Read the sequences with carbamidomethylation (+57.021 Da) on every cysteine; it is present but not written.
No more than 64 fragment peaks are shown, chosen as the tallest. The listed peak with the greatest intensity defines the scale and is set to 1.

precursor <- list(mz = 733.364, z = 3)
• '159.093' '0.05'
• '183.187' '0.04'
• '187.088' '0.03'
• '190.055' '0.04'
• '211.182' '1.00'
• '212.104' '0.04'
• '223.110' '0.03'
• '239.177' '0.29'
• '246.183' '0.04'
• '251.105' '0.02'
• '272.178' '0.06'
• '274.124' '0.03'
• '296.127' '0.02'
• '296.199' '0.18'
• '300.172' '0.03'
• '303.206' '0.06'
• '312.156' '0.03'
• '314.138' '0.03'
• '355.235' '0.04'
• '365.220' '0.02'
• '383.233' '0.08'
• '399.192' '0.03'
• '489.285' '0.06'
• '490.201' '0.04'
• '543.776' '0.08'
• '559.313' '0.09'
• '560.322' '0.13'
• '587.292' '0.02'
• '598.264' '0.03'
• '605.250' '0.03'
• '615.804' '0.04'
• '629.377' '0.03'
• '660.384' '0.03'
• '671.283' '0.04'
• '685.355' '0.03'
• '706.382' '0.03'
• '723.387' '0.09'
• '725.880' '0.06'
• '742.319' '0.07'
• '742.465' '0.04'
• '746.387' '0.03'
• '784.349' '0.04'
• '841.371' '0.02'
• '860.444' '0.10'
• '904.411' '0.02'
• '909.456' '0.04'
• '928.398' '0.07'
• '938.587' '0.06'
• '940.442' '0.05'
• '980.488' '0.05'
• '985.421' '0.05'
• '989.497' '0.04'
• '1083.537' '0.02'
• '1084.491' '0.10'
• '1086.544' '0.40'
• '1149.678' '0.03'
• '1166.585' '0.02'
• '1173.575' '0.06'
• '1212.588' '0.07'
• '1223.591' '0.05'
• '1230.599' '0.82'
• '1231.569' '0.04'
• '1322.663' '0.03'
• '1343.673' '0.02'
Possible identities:
#1 LWSAGHHDIVNDFFPSEVK 90%
Modified residues: none | Calculated mass: 2197.0593 Da | Explained intensity: 24% | Bond coverage: 6 of 18 | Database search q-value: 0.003 | Order not shown by the fragments: L1-W2, S3-D8, I9-N11, D12-F13, P15-E17, V18-K19
Ions assigned: 246.183 -> y2, 559.313 -> y5, 706.382 -> y6, 300.172 -> b2, 904.411 -> b8, 1230.599 -> b11, 615.804 -> b11 2+, 1212.588 -> b11-H2O, 272.178 -> a2, 296.127 -> internal PSE-H2O, 314.138 -> internal PSE, 159.093 -> immonium W

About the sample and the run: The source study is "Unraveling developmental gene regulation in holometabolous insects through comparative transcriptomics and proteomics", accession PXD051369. Species of origin: Bombyx mori. Sample details: material: whole animal; time: egg, freshly laid (white); stage: egg. Peptides were produced with trypsin as the protease. The measurements used Orbitrap Exploris 480 as the mass spectrometer and HCD for fragmentation.